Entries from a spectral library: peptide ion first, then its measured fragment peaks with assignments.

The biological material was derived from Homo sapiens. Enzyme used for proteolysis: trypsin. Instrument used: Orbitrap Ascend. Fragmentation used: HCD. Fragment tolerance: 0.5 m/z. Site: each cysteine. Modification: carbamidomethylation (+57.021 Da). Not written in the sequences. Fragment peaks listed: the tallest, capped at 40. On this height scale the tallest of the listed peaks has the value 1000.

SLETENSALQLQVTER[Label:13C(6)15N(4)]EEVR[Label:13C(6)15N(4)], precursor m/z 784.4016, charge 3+
167.2 <75> = y1-H2O
173.2 <702> = a2
185.1 <131> = y1
201.1 <199> = b2
213.1 <79>
217.1 <51>
244.1 <69>
284.2 <133> = y2
330.2 <62> = b3
395.1 <57> = y3-H2O
413.3 <54> = y3
469.9 <52>
525.3 <51>
583.3 <50> = y9(2+)
631.7 <63>
638.5 <52>
639.8 <118> = y10(2+)
690.3 <55> = y5-H2O
695.4 <55>
700.0 <76>
703.9 <198> = y11(2+)
705.6 <53>
710.5 <51>
731.9 <94>
749.5 <50>
760.5 <318> = y12(2+)
766.5 <54>
796.0 <234> = y13(2+)
830.6 <52> = y14-H2O(2+)
839.5 <273> = y14(2+)
887.8 <119> = y15-H2O(2+) or y15-NH3(2+)
896.5 <669> = y15(2+)
951.8 <90> = y16-H2O(2+)
961.0 <515> = y16(2+)
1002.7 <91> = y17-H2O(2+)
1011.5 <1000> = y17(2+)
1067.1 <314> = y18-H2O(2+)
1076.0 <769> = y18(2+)
1153.5 <52>
1373.7 <52>
Match confidence: almost certain, 99%

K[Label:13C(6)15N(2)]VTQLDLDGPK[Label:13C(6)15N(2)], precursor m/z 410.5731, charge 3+
127.1 <88>
129.1 <103>
136.1 <93>
137.1 <232> = y1-H2O
155.1 <111> = y1
167.1 <75>
173.1 <1000>
174.1 <105>
185.1 <126>
197.1 <58>
201.1 <260>
209.1 <78>
224.1 <64>
230.2 <108>
234.2 <97> = y2-H2O
237.1 <75>
242.1 <63>
252.1 <155> = y2
308.1 <168>
309.2 <390> = y3
337.1 <68> = b3
354.2 <99>
387.1 <78>
405.2 <249>
406.3 <64>
407.3 <122> = y4-NH3
424.2 <190> = y4
448.2 <97> = b4-NH3
465.3 <108> = b4
506.3 <686>
507.3 <91>
537.3 <204> = y5
601.3 <188>
619.4 <910>
620.4 <227>
623.4 <76>
634.4 <78> = y6-H2O
652.4 <358> = y6
676.4 <55> = b6-NH3
693.5 <58> = b6
Match confidence: almost certain, 99%

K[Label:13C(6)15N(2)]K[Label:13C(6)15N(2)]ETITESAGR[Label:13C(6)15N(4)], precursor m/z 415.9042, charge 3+
129.1 <199>
136.1 <155>
137.1 <198> = b2(2+)
143.1 <146>
157.0 <159>
159.0 <170>
167.1 <218> = y1-H2O
175.1 <179>
185.1 <338> = y1
210.0 <221>
244.2 <154>
260.1 <194>
272.2 <391>
276.1 <141>
284.2 <131>
294.4 <207>
300.1 <181>
313.3 <179> = y3
321.2 <172>
339.2 <226>
340.0 <248>
345.9 <193>
355.2 <198>
357.3 <148>
365.2 <174>
366.2 <162>
383.4 <193>
400.3 <459> = y4
407.1 <180>
499.3 <269>
500.3 <222>
511.3 <133>
518.3 <132>
529.3 <300> = y5
555.3 <136> = y10(2+)
570.3 <506>
571.3 <1000>
630.3 <229> = y6
717.4 <140> = b6
731.4 <670>
Match confidence: almost certain, 99%

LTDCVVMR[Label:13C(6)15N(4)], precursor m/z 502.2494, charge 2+
125.1 <44>
129.1 <26>
133.0 <43>
142.1 <121>
152.1 <72>
169.1 <29>
185.1 <99> = y1
187.1 <192> = a2
189.0 <17>
197.0 <36> = b2-H2O
215.1 <93> = b2
217.0 <23>
232.1 <23>
260.1 <18>
276.0 <46>
284.0 <39>
286.1 <19>
298.1 <36> = y2-H2O
312.1 <33> = b3-H2O
316.1 <73> = y2
337.6 <27> = y5(2+)
359.2 <30>
375.1 <49>
377.2 <33>
385.1 <19>
397.2 <27> = y3-H2O
415.2 <223> = y3
445.8 <20> = y7(2+)
474.2 <23>
476.2 <17>
493.2 <20>
514.4 <216> = y4
674.4 <524> = y5
771.4 <19> = y6-H2O
789.4 <1000> = y6
790.6 <30> = y6 isotope
846.4 <20>
872.5 <57> = y7-H2O
890.5 <674> = y7
900.5 <119>
Match confidence: almost certain, 99%